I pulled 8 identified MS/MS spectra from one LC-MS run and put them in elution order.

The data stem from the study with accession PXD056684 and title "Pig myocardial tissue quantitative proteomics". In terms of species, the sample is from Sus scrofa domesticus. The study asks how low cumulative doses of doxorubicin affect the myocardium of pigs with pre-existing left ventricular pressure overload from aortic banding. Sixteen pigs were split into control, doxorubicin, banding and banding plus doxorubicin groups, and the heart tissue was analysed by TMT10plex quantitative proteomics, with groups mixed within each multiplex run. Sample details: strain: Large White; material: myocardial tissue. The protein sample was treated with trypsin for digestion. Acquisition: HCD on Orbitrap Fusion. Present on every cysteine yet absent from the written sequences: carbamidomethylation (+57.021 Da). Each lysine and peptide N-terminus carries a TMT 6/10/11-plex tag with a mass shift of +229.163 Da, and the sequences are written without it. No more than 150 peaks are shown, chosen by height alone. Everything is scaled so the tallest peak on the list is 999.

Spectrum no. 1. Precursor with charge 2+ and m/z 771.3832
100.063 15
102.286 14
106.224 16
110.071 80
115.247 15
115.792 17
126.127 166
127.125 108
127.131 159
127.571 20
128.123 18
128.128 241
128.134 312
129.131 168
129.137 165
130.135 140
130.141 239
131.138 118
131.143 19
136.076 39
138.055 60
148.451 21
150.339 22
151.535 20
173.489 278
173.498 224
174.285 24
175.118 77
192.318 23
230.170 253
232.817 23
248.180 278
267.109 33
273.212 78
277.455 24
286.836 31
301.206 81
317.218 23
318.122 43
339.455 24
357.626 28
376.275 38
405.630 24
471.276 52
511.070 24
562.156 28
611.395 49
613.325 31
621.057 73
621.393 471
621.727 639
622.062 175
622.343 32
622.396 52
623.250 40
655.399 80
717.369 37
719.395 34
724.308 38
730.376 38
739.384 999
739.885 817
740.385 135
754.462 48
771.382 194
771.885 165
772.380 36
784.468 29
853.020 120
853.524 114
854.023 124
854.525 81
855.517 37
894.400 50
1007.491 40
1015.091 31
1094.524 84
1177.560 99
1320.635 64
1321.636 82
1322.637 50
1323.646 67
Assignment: AM(+15.99)SIAVTGSGSCR
Certainty: good
Cleavages seen: 8 of 12
Explained peaks:
* 126.13 = reporter
* 127.13 = reporter
* 127.13 = reporter
* 128.12 = reporter
* 128.13 = reporter
* 128.13 = reporter
* 129.13 = reporter
* 129.14 = reporter
* 130.14 = reporter
* 130.14 = reporter
* 131.14 = reporter
* 131.14 = reporter
* 175.12 = y(1)
* 230.17 = cleaved tag
* 273.21 = a(1)
* 301.21 = b(1)
* 318.12 = y(2)-NH3
* 471.28 = b(3)-CH4SO
* 623.25 = y(6)
* 655.40 = b(5)-CH4SO
* 719.40 = b(5)
* 724.31 = y(7)
* 739.38 = precursor-CH4SO(2+)
* 739.89 = precursor-CH4SO(2+) M+1
* 740.39 = precursor-CH4SO(2+) M+2
* 754.46 = b(6)-CH4SO
* 771.38 = precursor(2+)
* 771.89 = precursor(2+) M+1
* 772.38 = precursor(2+) M+2
* 855.52 = b(7)-CH4SO
* 894.40 = y(9)
* 1007.49 = y(10)
* 1094.52 = y(11)
* 1177.56 = y(12)-CH4SO

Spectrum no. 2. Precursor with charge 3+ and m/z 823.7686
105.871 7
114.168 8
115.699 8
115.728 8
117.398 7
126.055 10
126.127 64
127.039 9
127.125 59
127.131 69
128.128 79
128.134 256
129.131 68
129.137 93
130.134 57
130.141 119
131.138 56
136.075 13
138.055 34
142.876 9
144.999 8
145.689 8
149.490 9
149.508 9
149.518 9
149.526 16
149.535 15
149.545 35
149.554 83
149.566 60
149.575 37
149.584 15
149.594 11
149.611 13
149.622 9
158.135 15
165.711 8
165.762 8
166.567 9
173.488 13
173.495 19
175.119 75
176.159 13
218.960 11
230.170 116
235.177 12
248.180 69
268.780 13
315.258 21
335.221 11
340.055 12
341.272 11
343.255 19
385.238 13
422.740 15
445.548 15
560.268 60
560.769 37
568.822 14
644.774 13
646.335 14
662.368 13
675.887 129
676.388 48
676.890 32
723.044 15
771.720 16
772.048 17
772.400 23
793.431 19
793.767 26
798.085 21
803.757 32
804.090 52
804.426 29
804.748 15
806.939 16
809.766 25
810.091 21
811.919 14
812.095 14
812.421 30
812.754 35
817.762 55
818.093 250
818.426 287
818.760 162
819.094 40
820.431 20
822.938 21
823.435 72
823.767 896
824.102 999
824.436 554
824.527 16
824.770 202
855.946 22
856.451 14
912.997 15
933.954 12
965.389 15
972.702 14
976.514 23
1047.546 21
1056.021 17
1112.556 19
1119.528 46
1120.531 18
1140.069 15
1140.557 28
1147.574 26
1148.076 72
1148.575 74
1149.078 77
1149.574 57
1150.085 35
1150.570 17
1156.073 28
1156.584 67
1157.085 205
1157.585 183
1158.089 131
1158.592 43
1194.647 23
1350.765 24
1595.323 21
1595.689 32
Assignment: ISREECDKYALQSQQR
Certainty: firm
Cleavages seen: 7 of 15
From protein: Acetyl-CoA acyltransferase 2 (ACAA2, A0A8D0NUH5)
Organism: Sus scrofa
Explained peaks:
* 126.13 = reporter
* 127.13 = reporter
* 127.13 = reporter
* 128.13 = reporter
* 128.13 = reporter
* 129.13 = reporter
* 129.14 = reporter
* 130.13 = reporter
* 130.14 = reporter
* 131.14 = reporter
* 136.08 = imm Y
* 175.12 = y(1)
* 230.17 = cleaved tag
* 315.26 = a(1)
* 343.26 = b(1)
* 422.74 = b(5)(2+)
* 560.27 = b(7)(2+)
* 560.77 = b(7)(2+) M+1
* 675.89 = y(9)(2+)
* 676.39 = y(9)(2+) M+1
* 676.89 = y(9)(2+) M+2
* 811.92 = b(9)-NH3(2+)
* 817.76 = precursor-H2O(3+)
* 818.09 = precursor-NH3(3+)
* 818.43 = precursor-NH3(3+) M+1
* 818.76 = precursor-NH3(3+) M+2
* 819.09 = precursor-NH3(3+) M+3
* 820.43 = b(9)(2+)
* 823.77 = precursor(3+)
* 824.10 = precursor(3+) M+1
* 824.44 = precursor(3+) M+2
* 824.77 = precursor(3+) M+3
* 855.95 = b(10)(2+)
* 856.45 = b(10)(2+) M+1
* 933.95 = y(13)-NH3(2+)
* 976.51 = b(12)(2+)
* 1119.53 = b(7)
* 1120.53 = b(7) M+1
* 1350.77 = y(9)

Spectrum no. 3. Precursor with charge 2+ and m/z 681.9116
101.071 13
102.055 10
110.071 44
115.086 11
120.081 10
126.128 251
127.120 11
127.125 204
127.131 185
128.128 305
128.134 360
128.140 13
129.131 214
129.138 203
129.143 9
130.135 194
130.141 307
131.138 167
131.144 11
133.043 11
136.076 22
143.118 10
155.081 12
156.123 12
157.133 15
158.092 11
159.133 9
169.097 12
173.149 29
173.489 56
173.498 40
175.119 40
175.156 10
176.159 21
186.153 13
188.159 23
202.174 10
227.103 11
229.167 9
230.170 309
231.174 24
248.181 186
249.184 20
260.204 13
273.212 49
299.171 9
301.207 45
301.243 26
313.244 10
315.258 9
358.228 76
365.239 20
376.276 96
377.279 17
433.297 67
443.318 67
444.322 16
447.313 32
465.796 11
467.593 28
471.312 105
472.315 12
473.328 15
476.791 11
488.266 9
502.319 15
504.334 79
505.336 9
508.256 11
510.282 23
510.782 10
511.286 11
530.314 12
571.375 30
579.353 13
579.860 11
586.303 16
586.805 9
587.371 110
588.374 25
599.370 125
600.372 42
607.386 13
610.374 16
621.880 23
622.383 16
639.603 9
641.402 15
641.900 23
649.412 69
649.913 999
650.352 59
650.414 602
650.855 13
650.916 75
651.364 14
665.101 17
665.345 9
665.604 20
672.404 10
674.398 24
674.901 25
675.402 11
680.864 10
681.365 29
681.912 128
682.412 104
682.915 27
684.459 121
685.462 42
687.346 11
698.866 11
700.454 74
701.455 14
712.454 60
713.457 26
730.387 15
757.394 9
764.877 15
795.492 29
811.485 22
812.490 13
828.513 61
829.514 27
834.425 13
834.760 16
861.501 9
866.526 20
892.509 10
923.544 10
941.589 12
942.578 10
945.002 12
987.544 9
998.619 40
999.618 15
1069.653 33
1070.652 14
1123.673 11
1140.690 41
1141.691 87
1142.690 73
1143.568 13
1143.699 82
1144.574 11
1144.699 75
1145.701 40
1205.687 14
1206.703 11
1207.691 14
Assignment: AGIQIM(+15.99)AGK
Certainty: firm
Cleavages seen: 8 of 8
Explained peaks:
* 101.07 = imm Q
* 126.13 = reporter
* 127.12 = reporter
* 127.13 = reporter
* 127.13 = reporter
* 128.13 = reporter
* 128.13 = reporter
* 128.14 = reporter
* 129.13 = reporter
* 129.14 = reporter
* 129.14 = reporter
* 130.14 = reporter
* 130.14 = reporter
* 131.14 = reporter
* 131.14 = reporter
* 230.17 = cleaved tag
* 231.17 = cleaved tag M+1
* 273.21 = a(1)
* 301.21 = b(1)
* 358.23 = b(2)
* 376.28 = y(1)
* 377.28 = y(1) M+1
* 433.30 = y(2)
* 443.32 = a(3)
* 444.32 = a(3) M+1
* 471.31 = b(3)
* 472.32 = b(3) M+1
* 504.33 = y(3)
* 505.34 = y(3) M+1
* 571.38 = a(4)
* 587.37 = y(4)-CH4SO
* 588.37 = y(4)-CH4SO M+1
* 599.37 = b(4)
* 600.37 = b(4) M+1
* 649.91 = precursor-CH4SO(2+)
* 650.41 = precursor-CH4SO(2+) M+1
* 650.92 = precursor-CH4SO(2+) M+2
* 651.36 = y(4)
* 681.91 = precursor(2+)
* 682.41 = precursor(2+) M+1
* 682.92 = precursor(2+) M+2
* 684.46 = a(5)
* 685.46 = a(5) M+1
* 700.45 = y(5)-CH4SO
* 701.46 = y(5)-CH4SO M+1
* 712.45 = b(5)
* 713.46 = b(5) M+1
* 795.49 = b(6)-CH4SO
* 828.51 = y(6)-CH4SO
* 829.51 = y(6)-CH4SO M+1
* 866.53 = b(7)-CH4SO
* 892.51 = y(6)
* 987.54 = b(8)
* 998.62 = y(8)-CH4SO
* 999.62 = y(8)-CH4SO M+1

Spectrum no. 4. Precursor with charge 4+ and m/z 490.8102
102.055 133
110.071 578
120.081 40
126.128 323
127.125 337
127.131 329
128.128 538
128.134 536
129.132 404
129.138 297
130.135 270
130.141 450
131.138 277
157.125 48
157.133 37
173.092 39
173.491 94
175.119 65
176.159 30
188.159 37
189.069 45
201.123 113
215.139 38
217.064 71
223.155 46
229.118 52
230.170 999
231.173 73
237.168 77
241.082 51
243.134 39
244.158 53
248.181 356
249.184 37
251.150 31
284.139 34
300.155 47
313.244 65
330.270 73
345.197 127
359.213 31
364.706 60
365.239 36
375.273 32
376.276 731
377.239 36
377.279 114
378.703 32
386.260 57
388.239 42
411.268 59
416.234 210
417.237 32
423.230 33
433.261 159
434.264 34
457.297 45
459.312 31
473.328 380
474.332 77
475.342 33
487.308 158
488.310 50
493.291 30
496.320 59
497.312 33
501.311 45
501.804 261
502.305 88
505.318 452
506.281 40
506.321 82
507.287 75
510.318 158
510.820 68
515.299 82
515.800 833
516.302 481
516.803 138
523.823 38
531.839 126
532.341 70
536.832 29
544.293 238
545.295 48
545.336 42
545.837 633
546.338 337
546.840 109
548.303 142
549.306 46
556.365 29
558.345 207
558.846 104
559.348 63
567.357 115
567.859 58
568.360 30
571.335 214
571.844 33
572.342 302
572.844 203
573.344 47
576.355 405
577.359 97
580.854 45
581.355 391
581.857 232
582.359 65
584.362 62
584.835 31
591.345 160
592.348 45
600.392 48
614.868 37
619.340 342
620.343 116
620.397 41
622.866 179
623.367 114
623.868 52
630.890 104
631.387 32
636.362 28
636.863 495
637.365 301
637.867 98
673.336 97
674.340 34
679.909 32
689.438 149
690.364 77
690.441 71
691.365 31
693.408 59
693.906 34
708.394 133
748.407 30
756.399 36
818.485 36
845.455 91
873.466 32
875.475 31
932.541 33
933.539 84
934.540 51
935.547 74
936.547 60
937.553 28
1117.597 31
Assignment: FKSPTAAVVQPK
Certainty: firm
Cleavages seen: 8 of 11
From protein: Solute carrier family 25 member 12 (SLC25A12, A0A8D1PGY1)
Organism: Sus scrofa
Explained peaks:
* 120.08 = imm F
* 126.13 = reporter
* 127.13 = reporter
* 127.13 = reporter
* 128.13 = reporter
* 128.13 = reporter
* 129.13 = reporter
* 129.14 = reporter
* 130.14 = reporter
* 130.14 = reporter
* 131.14 = reporter
* 230.17 = cleaved tag
* 231.17 = cleaved tag M+1
* 237.17 = y(2)(2+)
* 376.28 = y(1)
* 377.24 = b(1)
* 377.28 = y(1) M+1
* 411.27 = b(3)(2+)
* 473.33 = y(2)
* 474.33 = y(2) M+1
* 501.31 = b(5)-H2O(2+)
* 501.80 = b(5)-NH3(2+)
* 502.31 = b(5)-NH3(2+) M+1
* 510.32 = b(5)(2+)
* 510.82 = b(5)(2+) M+1
* 536.83 = b(6)-H2O(2+)
* 545.84 = b(6)(2+)
* 546.34 = b(6)(2+) M+1
* 546.84 = b(6)(2+) M+2
* 581.36 = b(7)(2+)
* 581.86 = b(7)(2+) M+1
* 582.36 = b(7)(2+) M+2
* 584.36 = y(3)-NH3
* 630.89 = b(8)(2+)
* 631.39 = b(8)(2+) M+1
Likely interfering peptide: DAQEKLELAEK [z=4] - b(2) 416.23, y(2) 505.32, b(3) 544.29, y(3) 576.36, b(4) 673.34, y(4) 689.44, y(5) 818.49

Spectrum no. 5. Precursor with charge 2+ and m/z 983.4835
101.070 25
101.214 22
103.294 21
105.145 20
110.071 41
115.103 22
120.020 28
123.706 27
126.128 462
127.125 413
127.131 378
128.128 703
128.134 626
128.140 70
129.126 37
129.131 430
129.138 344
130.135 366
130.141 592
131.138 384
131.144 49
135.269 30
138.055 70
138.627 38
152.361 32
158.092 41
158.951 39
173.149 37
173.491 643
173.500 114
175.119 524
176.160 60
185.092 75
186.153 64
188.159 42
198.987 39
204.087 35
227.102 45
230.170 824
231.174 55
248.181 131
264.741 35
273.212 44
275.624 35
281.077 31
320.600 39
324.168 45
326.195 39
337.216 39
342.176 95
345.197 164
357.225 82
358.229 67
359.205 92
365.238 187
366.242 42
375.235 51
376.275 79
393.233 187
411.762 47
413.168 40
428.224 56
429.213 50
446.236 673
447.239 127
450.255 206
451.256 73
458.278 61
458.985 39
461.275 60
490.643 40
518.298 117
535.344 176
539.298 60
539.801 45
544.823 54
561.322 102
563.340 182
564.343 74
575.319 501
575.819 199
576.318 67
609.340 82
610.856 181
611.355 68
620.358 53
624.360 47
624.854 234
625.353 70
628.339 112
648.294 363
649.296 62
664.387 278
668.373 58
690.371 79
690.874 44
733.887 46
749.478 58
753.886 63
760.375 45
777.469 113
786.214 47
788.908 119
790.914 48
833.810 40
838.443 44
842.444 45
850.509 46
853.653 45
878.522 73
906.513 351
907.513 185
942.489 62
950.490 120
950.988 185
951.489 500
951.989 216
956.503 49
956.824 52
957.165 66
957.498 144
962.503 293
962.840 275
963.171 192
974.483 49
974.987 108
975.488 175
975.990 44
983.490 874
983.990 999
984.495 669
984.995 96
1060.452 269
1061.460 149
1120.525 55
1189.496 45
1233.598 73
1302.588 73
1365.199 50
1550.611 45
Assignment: YGLTLEPEADSDSPSR
Certainty: firm
Cleavages seen: 10 of 15
Explained peaks:
* 126.13 = reporter
* 127.13 = reporter
* 127.13 = reporter
* 128.13 = reporter
* 128.13 = reporter
* 128.14 = reporter
* 129.13 = reporter
* 129.13 = reporter
* 129.14 = reporter
* 130.14 = reporter
* 130.14 = reporter
* 131.14 = reporter
* 131.14 = reporter
* 158.09 = y(1)-NH3
* 175.12 = y(1)
* 230.17 = cleaved tag
* 231.17 = cleaved tag M+1
* 342.18 = y(3)-NH3
* 359.21 = y(3)
* 365.24 = a(1)
* 366.24 = a(1) M+1
* 393.23 = b(1)
* 413.17 = int. PEAD
* 428.22 = y(4)-H2O
* 429.21 = y(4)-NH3
* 446.24 = y(4)
* 447.24 = y(4) M+1
* 450.26 = b(2)
* 451.26 = b(2) M+1
* 535.34 = a(3)
* 563.34 = b(3)
* 564.34 = b(3) M+1
* 648.29 = y(6)
* 649.30 = y(6) M+1
* 664.39 = b(4)
* 749.48 = a(5)
* 777.47 = b(5)
* 878.52 = a(6)
* 906.51 = b(6)
* 907.51 = b(6) M+1
* 974.48 = precursor-H2O(2+)
* 974.99 = precursor-H2O(2+) M+1
* 975.49 = precursor-H2O(2+) M+2
* 975.99 = precursor-H2O(2+) M+3
* 983.49 = precursor(2+)
* 983.99 = precursor(2+) M+1
* 984.50 = precursor(2+) M+2
* 985.00 = precursor(2+) M+3
* 1060.45 = y(10)
* 1061.46 = y(10) M+1
* 1189.50 = y(11)
* 1302.59 = y(12)

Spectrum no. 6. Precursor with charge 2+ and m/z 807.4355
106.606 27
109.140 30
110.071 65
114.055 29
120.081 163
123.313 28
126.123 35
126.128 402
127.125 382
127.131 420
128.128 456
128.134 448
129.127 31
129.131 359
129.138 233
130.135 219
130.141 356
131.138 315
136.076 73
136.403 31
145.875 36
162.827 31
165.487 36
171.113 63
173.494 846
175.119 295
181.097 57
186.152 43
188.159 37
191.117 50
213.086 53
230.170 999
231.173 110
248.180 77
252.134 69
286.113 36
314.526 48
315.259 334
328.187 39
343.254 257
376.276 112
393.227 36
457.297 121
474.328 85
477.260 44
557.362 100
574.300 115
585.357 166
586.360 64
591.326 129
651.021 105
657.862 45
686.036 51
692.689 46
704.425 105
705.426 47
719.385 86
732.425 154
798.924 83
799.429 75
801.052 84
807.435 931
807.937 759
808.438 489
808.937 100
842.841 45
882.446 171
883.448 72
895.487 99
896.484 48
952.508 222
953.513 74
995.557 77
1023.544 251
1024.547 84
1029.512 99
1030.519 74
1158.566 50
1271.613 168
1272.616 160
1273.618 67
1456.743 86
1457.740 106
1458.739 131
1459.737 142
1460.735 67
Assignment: INQFYGAPTAFR
Certainty: firm
Cleavages seen: 9 of 11
Explained peaks:
* 120.08 = imm F
* 126.12 = reporter
* 126.13 = reporter
* 127.13 = reporter
* 127.13 = reporter
* 128.13 = reporter
* 128.13 = reporter
* 129.13 = reporter
* 129.13 = reporter
* 129.14 = reporter
* 130.14 = reporter
* 130.14 = reporter
* 131.14 = reporter
* 136.08 = imm Y
* 175.12 = y(1)
* 230.17 = cleaved tag
* 231.17 = cleaved tag M+1
* 315.26 = a(1)
* 343.25 = b(1)
* 393.23 = y(3)
* 457.30 = b(2)
* 557.36 = a(3)
* 574.30 = y(5)-NH3
* 585.36 = b(3)
* 586.36 = b(3) M+1
* 591.33 = y(5)
* 704.43 = a(4)
* 705.43 = a(4) M+1
* 719.39 = y(7)
* 732.43 = b(4)
* 798.92 = precursor-NH3(2+)
* 799.43 = precursor-NH3(2+) M+1
* 807.44 = precursor(2+)
* 807.94 = precursor(2+) M+1
* 808.44 = precursor(2+) M+2
* 808.94 = precursor(2+) M+3
* 882.45 = y(8)
* 883.45 = y(8) M+1
* 895.49 = b(5)
* 896.48 = b(5) M+1
* 952.51 = b(6)
* 953.51 = b(6) M+1
* 995.56 = a(7)
* 1023.54 = b(7)
* 1024.55 = b(7) M+1
* 1029.51 = y(9)
* 1030.52 = y(9) M+1
* 1271.61 = y(11)
* 1272.62 = y(11) M+1
* 1273.62 = y(11) M+2

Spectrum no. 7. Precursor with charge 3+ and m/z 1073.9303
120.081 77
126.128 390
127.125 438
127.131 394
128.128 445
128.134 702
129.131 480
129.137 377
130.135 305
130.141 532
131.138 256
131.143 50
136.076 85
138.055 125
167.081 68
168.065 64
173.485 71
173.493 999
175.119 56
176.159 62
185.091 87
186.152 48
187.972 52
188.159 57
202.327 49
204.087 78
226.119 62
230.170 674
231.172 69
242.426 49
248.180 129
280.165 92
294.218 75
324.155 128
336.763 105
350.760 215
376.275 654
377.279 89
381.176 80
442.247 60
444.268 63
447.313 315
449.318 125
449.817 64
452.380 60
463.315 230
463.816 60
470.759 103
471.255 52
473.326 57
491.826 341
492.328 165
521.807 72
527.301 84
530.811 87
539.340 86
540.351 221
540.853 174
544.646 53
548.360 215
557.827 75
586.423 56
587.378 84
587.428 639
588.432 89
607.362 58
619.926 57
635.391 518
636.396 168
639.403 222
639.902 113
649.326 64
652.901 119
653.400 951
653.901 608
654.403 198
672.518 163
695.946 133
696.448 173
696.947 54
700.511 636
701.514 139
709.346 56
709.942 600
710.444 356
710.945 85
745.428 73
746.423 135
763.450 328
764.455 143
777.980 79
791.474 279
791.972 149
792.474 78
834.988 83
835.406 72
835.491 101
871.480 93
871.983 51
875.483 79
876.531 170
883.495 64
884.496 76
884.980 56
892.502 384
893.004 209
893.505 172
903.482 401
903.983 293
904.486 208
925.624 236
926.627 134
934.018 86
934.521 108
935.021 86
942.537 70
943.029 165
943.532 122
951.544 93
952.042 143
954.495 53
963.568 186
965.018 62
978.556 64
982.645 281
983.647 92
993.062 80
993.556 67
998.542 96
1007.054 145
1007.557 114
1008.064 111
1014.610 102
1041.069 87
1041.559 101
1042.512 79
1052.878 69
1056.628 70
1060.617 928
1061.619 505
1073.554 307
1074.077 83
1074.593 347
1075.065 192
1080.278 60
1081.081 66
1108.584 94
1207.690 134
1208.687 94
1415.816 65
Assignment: KIPQGPPEIYSDTQFPSLQSTAK
Certainty: firm
Cleavages seen: 20 of 22
Explained peaks:
* 120.08 = imm F
* 126.13 = reporter
* 127.13 = reporter
* 127.13 = reporter
* 128.13 = reporter
* 128.13 = reporter
* 129.13 = reporter
* 129.14 = reporter
* 130.14 = reporter
* 130.14 = reporter
* 131.14 = reporter
* 131.14 = reporter
* 136.08 = imm Y
* 167.08 = int. PS-H2O
* 185.09 = int. PS
* 226.12 = int. PQ
* 230.17 = cleaved tag
* 231.17 = cleaved tag M+1
* 294.22 = b(1)(2+)
* 324.16 = int. PPE
* 350.76 = b(2)(2+)
* 376.28 = y(1)
* 377.28 = y(1) M+1
* 381.18 = int. GPPE
* 447.31 = y(2)
* 463.32 = b(4)(2+)
* 463.82 = b(4)(2+) M+1
* 491.83 = b(5)(2+)
* 492.33 = b(5)(2+) M+1
* 521.81 = y(8)-H2O(2+)
* 530.81 = y(8)(2+)
* 540.35 = b(6)(2+)
* 540.85 = b(6)(2+) M+1
* 548.36 = y(3)
* 587.43 = b(1)
* 588.43 = b(1) M+1
* 635.39 = y(4)
* 636.40 = y(4) M+1
* 653.40 = b(8)(2+)
* 653.90 = b(8)(2+) M+1
* 654.40 = b(8)(2+) M+2
* 672.52 = a(2)
* 700.51 = b(2)
* 701.51 = b(2) M+1
* 709.94 = b(9)(2+)
* 710.44 = b(9)(2+) M+1
* 710.95 = b(9)(2+) M+2
* 746.42 = y(5)-NH3
* 763.45 = y(5)
* 764.46 = y(5) M+1
* 791.47 = b(10)(2+)
* 791.97 = b(10)(2+) M+1
* 792.47 = b(10)(2+) M+2
* 834.99 = b(11)(2+)
* 835.49 = b(11)(2+) M+1
* 876.53 = y(6)
* 883.50 = b(12)-H2O(2+)
* 892.50 = b(12)(2+)
* 893.00 = b(12)(2+) M+1
* 893.51 = b(12)(2+) M+2
* 925.62 = b(4)
* 926.63 = b(4) M+1
* 934.02 = b(13)-H2O(2+)
* 934.52 = b(13)-NH3(2+)
* 935.02 = b(13)-NH3(2+) M+1
* 943.03 = b(13)(2+)
* 943.53 = b(13)(2+) M+1
* 963.57 = y(7)
* 982.65 = b(5)
* 983.65 = b(5) M+1
* 998.54 = b(14)-NH3(2+)
* 1007.05 = b(14)(2+)
* 1007.56 = b(14)(2+) M+1
* 1008.06 = b(14)(2+) M+2
* 1060.62 = y(8)
* 1061.62 = y(8) M+1
* 1207.69 = y(9)
* 1208.69 = y(9) M+1

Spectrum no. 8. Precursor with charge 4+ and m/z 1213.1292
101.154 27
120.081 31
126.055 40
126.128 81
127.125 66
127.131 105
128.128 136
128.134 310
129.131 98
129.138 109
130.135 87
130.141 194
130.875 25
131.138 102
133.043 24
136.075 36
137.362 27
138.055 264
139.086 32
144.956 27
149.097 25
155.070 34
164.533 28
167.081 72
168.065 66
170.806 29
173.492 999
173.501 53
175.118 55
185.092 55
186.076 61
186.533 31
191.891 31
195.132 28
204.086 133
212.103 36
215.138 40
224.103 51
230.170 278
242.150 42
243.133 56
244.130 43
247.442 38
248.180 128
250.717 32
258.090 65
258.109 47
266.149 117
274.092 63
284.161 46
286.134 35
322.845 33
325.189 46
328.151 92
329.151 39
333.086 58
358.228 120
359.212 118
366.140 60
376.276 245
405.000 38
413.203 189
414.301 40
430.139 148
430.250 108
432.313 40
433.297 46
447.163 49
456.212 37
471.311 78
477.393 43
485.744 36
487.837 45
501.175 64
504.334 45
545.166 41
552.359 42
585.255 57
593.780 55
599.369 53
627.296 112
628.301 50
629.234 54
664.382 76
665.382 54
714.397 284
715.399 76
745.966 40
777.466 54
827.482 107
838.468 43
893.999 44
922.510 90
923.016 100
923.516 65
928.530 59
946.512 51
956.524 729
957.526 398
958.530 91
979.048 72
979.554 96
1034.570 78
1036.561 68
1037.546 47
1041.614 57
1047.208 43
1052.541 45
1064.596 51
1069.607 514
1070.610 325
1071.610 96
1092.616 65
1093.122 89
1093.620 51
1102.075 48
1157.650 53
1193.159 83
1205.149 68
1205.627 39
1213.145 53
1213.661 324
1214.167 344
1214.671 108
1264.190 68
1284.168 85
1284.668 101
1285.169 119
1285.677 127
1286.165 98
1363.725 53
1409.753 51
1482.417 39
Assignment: QIQDLEIPSVEVDPCGDAQAAAEGAVLGLYEYDELKQK
Certainty: good
Cleavages seen: 15 of 37
Explained peaks:
* 126.13 = reporter
* 127.13 = reporter
* 127.13 = reporter
* 128.13 = reporter
* 128.13 = reporter
* 129.13 = reporter
* 129.14 = reporter
* 130.14 = reporter
* 130.14 = reporter
* 131.14 = reporter
* 133.04 = imm C(cam)
* 136.08 = imm Y
* 230.17 = cleaved tag
* 258.11 = int. AEG
* 266.15 = int. PSV-H2O
* 284.16 = int. PSV
* 333.09 = int. CGD
* 358.23 = b(1)
* 376.28 = y(1)
* 413.20 = int. PSVE
* 430.14 = int. DPCG
* 471.31 = b(2)
* 487.84 = y(4)(2+)
* 501.18 = int. PCGDA
* 504.33 = y(2)
* 552.36 = y(5)(2+)
* 599.37 = b(3)
* 627.30 = int. PSVEVD
* 628.30 = int. PSVEVD M+1
* 629.23 = int. PCGDAQ
* 714.40 = b(4)
* 715.40 = b(4) M+1
* 827.48 = b(5)
* 894.00 = y(10)(2+)
* 922.51 = y(11)(2+)
* 923.02 = y(11)(2+) M+1
* 923.52 = y(11)(2+) M+2
* 928.53 = a(6)
* 956.52 = b(6)
* 957.53 = b(6) M+1
* 958.53 = b(6) M+2
* 979.05 = y(12)(2+)
* 979.55 = y(12)(2+) M+1
* 1041.61 = a(7)
* 1069.61 = b(7)
* 1070.61 = b(7) M+1
* 1071.61 = b(7) M+2
* 1092.62 = y(15)(2+)
* 1093.12 = y(15)(2+) M+1
* 1093.62 = y(15)(2+) M+2